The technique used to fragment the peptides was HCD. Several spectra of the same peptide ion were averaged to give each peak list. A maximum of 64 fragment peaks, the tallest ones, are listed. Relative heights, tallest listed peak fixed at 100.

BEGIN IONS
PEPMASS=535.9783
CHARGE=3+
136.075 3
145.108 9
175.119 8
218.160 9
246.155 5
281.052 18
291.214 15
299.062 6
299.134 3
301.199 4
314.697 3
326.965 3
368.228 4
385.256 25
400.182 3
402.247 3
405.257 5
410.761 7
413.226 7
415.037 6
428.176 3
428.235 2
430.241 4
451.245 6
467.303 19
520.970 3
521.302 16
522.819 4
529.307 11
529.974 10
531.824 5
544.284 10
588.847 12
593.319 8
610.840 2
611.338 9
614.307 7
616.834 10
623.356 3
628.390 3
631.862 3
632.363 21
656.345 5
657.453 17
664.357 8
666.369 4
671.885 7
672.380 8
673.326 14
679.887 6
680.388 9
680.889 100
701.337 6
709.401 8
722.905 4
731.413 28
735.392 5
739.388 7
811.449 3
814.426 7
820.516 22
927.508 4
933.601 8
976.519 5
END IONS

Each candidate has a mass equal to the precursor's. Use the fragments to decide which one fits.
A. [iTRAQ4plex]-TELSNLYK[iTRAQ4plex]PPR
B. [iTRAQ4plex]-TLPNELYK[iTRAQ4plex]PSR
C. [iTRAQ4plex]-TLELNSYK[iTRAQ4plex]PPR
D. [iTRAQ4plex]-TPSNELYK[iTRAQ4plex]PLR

[iTRAQ4plex]-TPSNELYK[iTRAQ4plex]PLR, option D.

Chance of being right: 99%
Assigned peaks:
- immonium Y, 136.08
- whole tag, 145.11
- y1, 175.12
- a1, 218.16
- b1, 246.16
- int PSN, 299.13
- y3-17, 368.23
- y3, 385.26
- a3, 402.25
- y5^2, 410.76
- int PSNE, 428.18
- b3, 430.24
- y6^2, 467.30
- y7-18^2, 522.82
- prec-18^3, 529.97
- y7^2, 531.82
- b4, 544.28
- y8^2, 588.85
- b8^2, 611.34
- y9-18^2, 623.36
- y9^2, 632.36
- y4, 657.45
- y10-18^2, 671.89
- y10-17^2, 672.38
- b5, 673.33
- y10^2, 680.89
- y5, 820.52
- y6, 933.60